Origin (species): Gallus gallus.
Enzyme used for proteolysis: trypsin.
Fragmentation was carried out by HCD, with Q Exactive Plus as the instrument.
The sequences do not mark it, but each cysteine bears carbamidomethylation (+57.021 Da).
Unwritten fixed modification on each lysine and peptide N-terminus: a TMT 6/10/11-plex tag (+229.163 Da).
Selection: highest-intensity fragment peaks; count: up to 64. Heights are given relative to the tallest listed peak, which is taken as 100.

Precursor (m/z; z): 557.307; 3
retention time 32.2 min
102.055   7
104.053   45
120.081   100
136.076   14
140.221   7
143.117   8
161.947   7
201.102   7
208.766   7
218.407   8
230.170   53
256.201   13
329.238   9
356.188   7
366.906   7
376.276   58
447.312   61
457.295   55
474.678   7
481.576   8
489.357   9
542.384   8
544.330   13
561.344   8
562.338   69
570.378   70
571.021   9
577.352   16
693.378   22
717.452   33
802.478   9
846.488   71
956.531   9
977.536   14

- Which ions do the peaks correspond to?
  imm(E) (102.055), imm(M) (104.053), imm(F) (120.081), whole tag (230.170), b1+ (329.238), y1+ (376.276), y2+ (447.312), b2+ (457.295), a3+ (542.384), y3-H2O+ (544.330), y3+ (562.338), b3+ (570.378), y4+ (693.378), b4+ (717.452), b5+ (846.488), b6+ (977.536)

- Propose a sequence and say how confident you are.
  VQIFEMMDAK
Est. probability: 99%
Could also be: none found

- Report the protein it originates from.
  NEK6-subfamily protein kinase (NEK6, A0A8V1AM83), residues 122 to 131; it is shared, with other genes numbering 1.

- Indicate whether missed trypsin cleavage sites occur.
  None.

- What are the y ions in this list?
  y1, y2, y3 and y4.

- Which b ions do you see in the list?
  b1, b2, b3, b4, b5 and b6.